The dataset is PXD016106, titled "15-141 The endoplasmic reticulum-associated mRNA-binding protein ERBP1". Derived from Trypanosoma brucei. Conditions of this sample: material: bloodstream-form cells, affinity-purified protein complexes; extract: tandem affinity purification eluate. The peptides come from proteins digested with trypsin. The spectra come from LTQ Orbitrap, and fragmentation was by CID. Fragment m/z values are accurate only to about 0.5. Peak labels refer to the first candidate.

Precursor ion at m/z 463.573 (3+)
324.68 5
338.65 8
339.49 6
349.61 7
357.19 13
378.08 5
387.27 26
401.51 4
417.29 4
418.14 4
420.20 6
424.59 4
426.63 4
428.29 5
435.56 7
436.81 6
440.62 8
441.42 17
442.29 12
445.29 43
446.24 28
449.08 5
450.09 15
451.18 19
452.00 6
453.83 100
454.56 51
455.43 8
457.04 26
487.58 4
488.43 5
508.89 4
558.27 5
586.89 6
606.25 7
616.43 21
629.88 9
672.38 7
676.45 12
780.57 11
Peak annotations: b7++ (387.27), y5+ (616.43), y6++ (357.19), b6+ (676.45), b4-H2O+ (428.29)
Candidate: DRSSMVPADRVR
Probability: 90%
Alternatives: nothing close
Modifications: none | Elemental formula: C55H97N21O19S | Calculated mass: 1387.6990 Da | Intensity explained: 14% | Bonds covered: 2 of 11 | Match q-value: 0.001 | Taxon: Trypanosoma brucei | Observed mass: 1387.697 Da | Order taken from the database: D1-V6, A8-R12